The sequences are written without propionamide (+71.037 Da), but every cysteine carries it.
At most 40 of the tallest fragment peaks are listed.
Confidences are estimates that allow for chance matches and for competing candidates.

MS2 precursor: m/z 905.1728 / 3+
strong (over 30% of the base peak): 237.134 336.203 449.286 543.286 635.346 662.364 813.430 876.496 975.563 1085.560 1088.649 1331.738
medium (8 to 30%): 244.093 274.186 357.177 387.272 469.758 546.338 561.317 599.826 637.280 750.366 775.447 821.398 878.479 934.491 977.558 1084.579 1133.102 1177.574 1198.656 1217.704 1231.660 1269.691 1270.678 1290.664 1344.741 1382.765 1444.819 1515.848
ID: VHVLPPPSEELALNELVTLTCLVR
Match probability: 99%
PTMs: only the fixed ones
Theoretical neutral mass: 2712.4884 Da
Error: +3.0 ppm
Share of listed intensity explained: 88%
Bonds covered: 17 of 23
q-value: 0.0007
Termini: one end was not made by the enzyme
Order taken from the database: V1-H2, P6-E10, V23-R24
Fragment assignments: 274.186 y_2 +VR | 387.272 y_3 +L | 561.317 y_4 +C | 662.364 y_5 +T | 775.447 y_6 +L | 876.496 y_7 +T | 975.563 y_8 +V | 1088.649 y_9 +L | 1217.704 y_10 +E | 1331.738 y_11 +N | 1444.819 y_12 +L | 1515.848 y_13 +A | 1084.579 y_19++ | 1133.102 y_20++ +P | 237.134 b_2 +VH | 336.203 b_3 +V | 449.286 b_4 +L | 546.338 b_5 +P | 1085.560 b_10 | 543.286 b_10++ | 1198.656 b_11 +L | 599.826 b_11++ | 1269.691 b_12 +A | 635.346 b_12++ | 1382.765 b_13 +L | 813.430 b_15++ +NE | 469.758 b_9-H2O++ | 244.093 NE internal | 357.177 LNE internal | 637.280 PPPSEE internal

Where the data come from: Proteolytic enzyme: trypsin. Instrument: Orbitrap Exploris 240, HCD.